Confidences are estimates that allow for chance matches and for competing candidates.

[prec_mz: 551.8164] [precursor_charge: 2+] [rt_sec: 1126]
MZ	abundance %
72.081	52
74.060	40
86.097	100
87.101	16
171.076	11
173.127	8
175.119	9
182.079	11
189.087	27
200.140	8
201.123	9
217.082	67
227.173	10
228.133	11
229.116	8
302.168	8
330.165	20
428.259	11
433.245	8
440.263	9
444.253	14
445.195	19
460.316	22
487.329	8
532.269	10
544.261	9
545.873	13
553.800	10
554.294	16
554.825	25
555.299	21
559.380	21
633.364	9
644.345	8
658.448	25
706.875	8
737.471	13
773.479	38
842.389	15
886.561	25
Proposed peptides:
1) TDLDVVLVTK: very strong
Calculated mass: 1101.6281 Da
From protein: PhoH family protein (PP_1291, Q88NC1)
Protein positions: 133-142
Organism: Pseudomonas putida
Observed mass: 1101.618 Da
Order not fixed by the main ion series: T1-D2, L7-K10
What each peak is: {"72.081": "imm. V", "74.060": "a1+", "86.097": "imm. L/I", "87.101": "imm. L/I M+1", "173.127": "internal-VT-CO", "189.087": "a2+", "201.123": "internal-VT", "217.082": "b2+", "229.116": "internal-DL", "302.168": "a3+", "330.165": "b3+", "445.195": "b4+", "460.316": "y4+", "544.261": "b5+", "559.380": "y5+", "658.448": "y6+", "773.479": "y7+", "886.561": "y8+"}

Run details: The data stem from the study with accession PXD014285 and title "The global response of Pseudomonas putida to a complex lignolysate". Species sampled: Pseudomonas putida KT2440. Conditions of this sample: strain: KT2440; material: cell pellet; time: 10 hours. Enzymatic digestion was performed using trypsin. The measurements were made on 6550 iFunnel Q-TOF LC/MS.